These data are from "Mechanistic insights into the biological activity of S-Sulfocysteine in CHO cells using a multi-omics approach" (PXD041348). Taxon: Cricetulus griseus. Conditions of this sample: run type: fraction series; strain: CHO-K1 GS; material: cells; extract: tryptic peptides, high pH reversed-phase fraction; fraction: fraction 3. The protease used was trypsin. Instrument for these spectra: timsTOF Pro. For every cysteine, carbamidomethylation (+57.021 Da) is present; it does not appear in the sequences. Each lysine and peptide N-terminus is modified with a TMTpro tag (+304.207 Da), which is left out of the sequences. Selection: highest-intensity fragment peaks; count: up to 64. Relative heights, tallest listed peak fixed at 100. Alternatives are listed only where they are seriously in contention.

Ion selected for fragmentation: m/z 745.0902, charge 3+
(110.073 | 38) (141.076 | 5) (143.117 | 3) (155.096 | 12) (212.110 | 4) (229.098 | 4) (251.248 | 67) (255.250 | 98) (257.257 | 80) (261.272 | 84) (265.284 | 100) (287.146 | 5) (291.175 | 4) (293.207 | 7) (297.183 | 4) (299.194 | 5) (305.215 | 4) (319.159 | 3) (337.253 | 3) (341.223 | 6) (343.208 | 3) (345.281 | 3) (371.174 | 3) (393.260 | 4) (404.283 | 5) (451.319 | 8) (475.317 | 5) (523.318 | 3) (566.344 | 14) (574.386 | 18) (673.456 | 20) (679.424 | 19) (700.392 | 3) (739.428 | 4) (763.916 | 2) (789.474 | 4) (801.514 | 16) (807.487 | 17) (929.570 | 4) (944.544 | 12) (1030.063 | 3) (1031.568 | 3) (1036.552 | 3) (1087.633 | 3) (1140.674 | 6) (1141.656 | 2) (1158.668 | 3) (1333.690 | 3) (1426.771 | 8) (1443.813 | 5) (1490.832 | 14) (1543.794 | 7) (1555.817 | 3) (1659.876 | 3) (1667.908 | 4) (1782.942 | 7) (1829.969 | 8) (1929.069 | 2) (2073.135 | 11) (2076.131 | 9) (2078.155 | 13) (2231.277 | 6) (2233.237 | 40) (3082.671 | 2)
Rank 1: VAVVQQGTAMHQIDK - 0.99
Theoretical neutral mass: 2232.2546 Da | Share of listed intensity explained: 27%
Annotated peaks: 110.07 = immonium H, 305.22 = cleaved tag, 404.28 = b1, 451.32 = y1, 475.32 = b2, 566.34 = y2, 574.39 = b3, 673.46 = b4, 679.42 = y3, 789.47 = y4-H2O, 801.51 = b5, 807.49 = y4, 929.57 = b6, 944.54 = y5, 1087.63 = b8, 1140.67 = b9-H2O, 1141.66 = b9-NH3, 1158.67 = b9, 1426.77 = b11, 1543.79 = y11-NH3, 1659.88 = y12, 1667.91 = b13, 1782.94 = b14, 1829.97 = y14